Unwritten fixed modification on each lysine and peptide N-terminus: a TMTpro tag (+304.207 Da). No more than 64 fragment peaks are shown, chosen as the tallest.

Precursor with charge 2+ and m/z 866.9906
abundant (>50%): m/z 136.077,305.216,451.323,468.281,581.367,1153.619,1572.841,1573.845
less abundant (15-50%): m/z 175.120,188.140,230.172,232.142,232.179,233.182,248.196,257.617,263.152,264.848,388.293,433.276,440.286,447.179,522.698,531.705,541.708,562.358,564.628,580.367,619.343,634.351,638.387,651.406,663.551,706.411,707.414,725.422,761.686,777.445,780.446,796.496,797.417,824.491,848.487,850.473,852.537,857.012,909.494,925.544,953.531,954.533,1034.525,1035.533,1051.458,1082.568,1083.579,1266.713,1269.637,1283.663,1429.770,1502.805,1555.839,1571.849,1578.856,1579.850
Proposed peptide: YIGSVEEAEK
ID confidence: near certain, 99%
Mods: only the fixed ones | Elemental formula: C65[13C]14H127N13[15N]4O25 | Error: +7.3 ppm | Species: Mus musculus
Identified fragments:
136.077,Imm-Y
305.216,cleaved tag
440.286,a1
451.323,y1
468.281,b1
562.358,y2-H2O
580.367,y2
581.367,b2
638.387,b3
651.406,y3
707.414,b4-H2O
725.422,b4
780.446,y4
796.496,a5
824.491,b5
909.494,y5
925.544,a6
953.531,b6
954.533,b6 M+1
1082.568,b7
1153.619,b8

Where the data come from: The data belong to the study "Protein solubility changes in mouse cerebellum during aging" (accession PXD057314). The sample originates from Mus musculus. Recorded for this sample: run type: fraction series; material: cerebellum; fraction: 64. The protease here was trypsin. Fragment spectra were generated by HCD and measured on Orbitrap Exploris 480.